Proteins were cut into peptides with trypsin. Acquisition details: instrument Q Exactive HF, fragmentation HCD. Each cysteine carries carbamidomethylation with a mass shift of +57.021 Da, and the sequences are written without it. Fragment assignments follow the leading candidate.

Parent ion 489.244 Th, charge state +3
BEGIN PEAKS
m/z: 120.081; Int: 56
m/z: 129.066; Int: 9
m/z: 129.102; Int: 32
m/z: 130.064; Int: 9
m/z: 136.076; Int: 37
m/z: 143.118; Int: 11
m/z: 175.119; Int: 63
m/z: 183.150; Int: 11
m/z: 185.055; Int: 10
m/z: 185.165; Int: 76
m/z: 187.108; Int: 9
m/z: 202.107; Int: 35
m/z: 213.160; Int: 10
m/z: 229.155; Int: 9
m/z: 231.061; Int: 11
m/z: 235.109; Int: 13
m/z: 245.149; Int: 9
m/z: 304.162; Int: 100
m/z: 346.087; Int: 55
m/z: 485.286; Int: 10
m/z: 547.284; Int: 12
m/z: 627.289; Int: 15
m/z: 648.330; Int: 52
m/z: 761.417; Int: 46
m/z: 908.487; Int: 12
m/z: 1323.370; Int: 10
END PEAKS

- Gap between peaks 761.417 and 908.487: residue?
  Subtraction gives 147.070, which matches the residue mass of phenylalanine (F) (147.068).

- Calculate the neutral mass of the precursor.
  Computed: 1464.710 Da. Method: (m/z − 1.00728) × 3.

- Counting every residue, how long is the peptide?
  12 residues long.

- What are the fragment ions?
  y1 = 175.119 | y2 = 304.162 | y4 = 547.284 | y5 = 648.330 | y6 = 761.417 | y7 = 908.487 | y10++ = 627.289 | b2 = 213.160 | a2 = 185.165 | internal DD = 231.061 | internal DDD = 346.087 | F immonium = 120.081

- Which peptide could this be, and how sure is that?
  LVDDDFLTKDER
ID confidence: high, 99%

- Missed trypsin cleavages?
  1, after K9.

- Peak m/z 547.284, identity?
  Peak m/z 547.284 -> y4: the last 4 residues (KDER), charge 1+.

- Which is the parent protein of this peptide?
  Uncharacterized protein T7N22.8 (T7N22.8, Q9C719), residues 218 to 229; it is shared, with other genes numbering 4.

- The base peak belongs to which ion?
  Peak m/z 304.162 -> y2: the last 2 residues (ER), charge 1+.